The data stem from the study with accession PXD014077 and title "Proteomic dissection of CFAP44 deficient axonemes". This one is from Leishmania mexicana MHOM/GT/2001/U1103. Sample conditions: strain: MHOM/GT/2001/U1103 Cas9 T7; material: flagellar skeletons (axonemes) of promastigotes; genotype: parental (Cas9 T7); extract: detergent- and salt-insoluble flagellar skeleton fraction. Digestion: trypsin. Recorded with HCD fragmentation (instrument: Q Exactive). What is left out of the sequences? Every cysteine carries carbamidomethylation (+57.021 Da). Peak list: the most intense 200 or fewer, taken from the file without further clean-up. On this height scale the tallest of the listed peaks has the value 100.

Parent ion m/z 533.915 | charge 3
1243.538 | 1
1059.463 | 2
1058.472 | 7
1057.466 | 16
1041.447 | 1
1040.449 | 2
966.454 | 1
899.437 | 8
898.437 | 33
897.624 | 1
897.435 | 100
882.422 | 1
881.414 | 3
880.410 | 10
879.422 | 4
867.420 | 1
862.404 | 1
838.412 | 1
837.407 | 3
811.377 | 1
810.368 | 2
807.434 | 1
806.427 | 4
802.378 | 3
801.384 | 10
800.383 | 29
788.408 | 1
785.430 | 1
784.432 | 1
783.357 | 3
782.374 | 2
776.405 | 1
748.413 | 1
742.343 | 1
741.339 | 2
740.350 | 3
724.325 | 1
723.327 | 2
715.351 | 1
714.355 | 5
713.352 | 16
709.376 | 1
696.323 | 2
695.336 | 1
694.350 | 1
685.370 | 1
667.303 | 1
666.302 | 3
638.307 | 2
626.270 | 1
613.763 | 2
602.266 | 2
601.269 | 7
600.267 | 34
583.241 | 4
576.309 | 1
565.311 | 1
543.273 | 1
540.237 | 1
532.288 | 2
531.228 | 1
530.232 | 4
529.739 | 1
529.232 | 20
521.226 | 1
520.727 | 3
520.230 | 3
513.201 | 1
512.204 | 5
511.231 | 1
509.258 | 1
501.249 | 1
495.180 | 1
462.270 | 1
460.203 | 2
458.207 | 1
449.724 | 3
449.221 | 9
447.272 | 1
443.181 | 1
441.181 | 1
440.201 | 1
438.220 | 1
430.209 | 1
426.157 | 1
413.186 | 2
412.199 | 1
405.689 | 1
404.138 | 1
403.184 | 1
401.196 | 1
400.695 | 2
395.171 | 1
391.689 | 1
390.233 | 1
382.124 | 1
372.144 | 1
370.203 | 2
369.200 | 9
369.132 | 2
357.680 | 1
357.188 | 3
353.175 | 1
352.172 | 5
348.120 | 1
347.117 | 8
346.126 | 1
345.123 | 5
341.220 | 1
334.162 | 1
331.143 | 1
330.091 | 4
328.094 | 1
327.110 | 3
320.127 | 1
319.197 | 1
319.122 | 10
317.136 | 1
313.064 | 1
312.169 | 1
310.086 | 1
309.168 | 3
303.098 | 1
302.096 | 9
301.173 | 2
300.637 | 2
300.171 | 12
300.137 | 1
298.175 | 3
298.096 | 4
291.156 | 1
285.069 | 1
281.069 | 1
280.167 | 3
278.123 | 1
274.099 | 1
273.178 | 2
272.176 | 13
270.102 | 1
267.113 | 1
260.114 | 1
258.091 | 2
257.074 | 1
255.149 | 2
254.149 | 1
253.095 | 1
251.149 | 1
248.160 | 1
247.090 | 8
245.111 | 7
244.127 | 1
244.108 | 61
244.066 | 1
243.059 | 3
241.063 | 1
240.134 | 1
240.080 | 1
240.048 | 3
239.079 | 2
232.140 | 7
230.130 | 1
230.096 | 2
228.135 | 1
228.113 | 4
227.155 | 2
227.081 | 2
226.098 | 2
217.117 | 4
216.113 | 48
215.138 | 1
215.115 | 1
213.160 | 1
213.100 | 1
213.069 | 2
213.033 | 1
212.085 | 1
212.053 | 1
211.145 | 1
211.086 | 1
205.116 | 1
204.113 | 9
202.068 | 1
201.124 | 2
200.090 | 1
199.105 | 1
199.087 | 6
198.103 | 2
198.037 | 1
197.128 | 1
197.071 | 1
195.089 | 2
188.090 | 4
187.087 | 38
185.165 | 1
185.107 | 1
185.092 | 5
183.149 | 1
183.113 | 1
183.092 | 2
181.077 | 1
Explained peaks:
897.44,y8
244.11,b2
216.11,a2
600.27,y5
898.44,y8 isotope
800.38,y7
529.23,y4
713.35,y6
1057.47,y9
272.18,int. WI-CO
300.17,int. WI
319.12,int. WC-CO
880.41,y8-NH3
801.38,y7 isotope
449.22,y8 2+
369.20,y3
899.44,y8 2nd isotope
347.12,int. WC
232.14,y2
601.27,y5 isotope
1058.47,y9 isotope
245.11,b2 isotope
345.12,int. CPS
714.36,y6 isotope
185.09,int. PS
352.17,y3-NH3
512.20,y4-NH3
217.12,a2 isotope
879.42,y8-H2O
298.10,int. CH
530.23,y4 isotope
583.24,y5-NH3
881.41,y8-NH3 isotope
666.30,int. PSLACH
783.36,y7-NH3
449.72,y8 2+ isotope
357.19,b3
327.11,int. CPS-H2O
520.73,y9-NH3 2+
280.17,int. PSL-H2O
298.18,int. PSL
520.23,y9-H2O 2+
1040.45,y9-NH3
258.09,int. CP
400.70,y7 2+
460.20,int. IWC
226.10,b2-H2O
696.32,y6-NH3
201.12,int. SL
301.17,int. WI isotope
782.37,y7-H2O
195.09,int. HG
300.64,y5 2+
230.10,int. CP-CO
370.20,y3 isotope
273.18,int. WI-CO isotope
369.13,int. ACH
613.76,y10-NH3 2+
521.23,y9-NH3 2+ isotope
391.69,y7-H2O 2+
270.10,int. CH-CO
320.13,int. WC-CO isotope
543.27,b4
401.20,y7 2+ isotope
458.21,int. CPSL
348.12,int. WC isotope
1041.45,y9-NH3 isotope
882.42,y8-NH3 2nd isotope
215.12,y2-NH3
346.13,int. CPS isotope
183.11,int. SL-H2O
426.16,int. ACHG
667.30,int. PSLACH isotope
353.18,y3-NH3 isotope
1243.54,y10
Proposed peptide: GWIWCPSLACHGR
Assignment confidence: confident
Modified residues: only the fixed ones
Monoisotopic mass: 1598.7235 Da
Share of listed intensity explained: 74%
Backbone bonds with an ion: 10 of 12
Protein match: Uncharacterized protein (LMXM_31_0380, E9B2F9)
Protein positions: 326-338
Measured neutral mass: 1598.723 Da
Residues whose order the peaks leave open: G1-W2, G12-R13